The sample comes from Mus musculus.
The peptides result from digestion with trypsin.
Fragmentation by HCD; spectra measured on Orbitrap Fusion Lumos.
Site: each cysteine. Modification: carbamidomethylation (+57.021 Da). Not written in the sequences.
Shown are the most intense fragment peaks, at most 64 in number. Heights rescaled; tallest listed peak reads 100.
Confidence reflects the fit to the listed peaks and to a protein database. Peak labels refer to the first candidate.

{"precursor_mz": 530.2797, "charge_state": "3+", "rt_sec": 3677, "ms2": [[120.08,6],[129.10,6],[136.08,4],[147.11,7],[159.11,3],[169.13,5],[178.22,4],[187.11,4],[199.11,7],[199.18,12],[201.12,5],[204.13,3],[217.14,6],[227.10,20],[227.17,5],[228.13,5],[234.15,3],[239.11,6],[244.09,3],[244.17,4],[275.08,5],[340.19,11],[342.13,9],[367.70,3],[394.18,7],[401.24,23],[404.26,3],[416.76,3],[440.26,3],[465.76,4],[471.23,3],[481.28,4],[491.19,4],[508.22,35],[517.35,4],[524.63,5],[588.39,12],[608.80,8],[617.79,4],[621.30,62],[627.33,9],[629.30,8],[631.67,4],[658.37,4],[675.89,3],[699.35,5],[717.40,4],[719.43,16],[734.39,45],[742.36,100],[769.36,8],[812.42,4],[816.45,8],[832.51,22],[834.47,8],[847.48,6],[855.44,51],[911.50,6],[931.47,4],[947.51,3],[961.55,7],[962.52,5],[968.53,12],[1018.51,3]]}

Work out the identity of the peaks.
147.11: y1 +K
234.15: y2 +S
394.18: y3 +C
508.22: y4 +N
621.30: y5 +I
734.39: y6 +I
367.70: y6^2+
847.48: y7 +I
401.24: b3 +RIM
201.12: b3^2+
627.33: b5 +PE
742.36: b6 +D
855.44: b7 +I
968.53: b8 +I
129.10: y1-18
491.19: y4-17
199.11: int PE-28
199.18: int II-28
227.10: int PE
227.17: int II
228.13: int IN
275.08: int NC
342.13: int PED
471.23: int IMPE

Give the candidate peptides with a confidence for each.
#1 RIMPEDIIINCSK | near certain, 99%
Probably co-isolated: HTFSGVASVESSSGEAFHVGK, charge 4, m/z 530.76; its peaks: y2 204.13, b2 239.11, y4 440.26, b6 629.30, y6 658.37, y9 931.47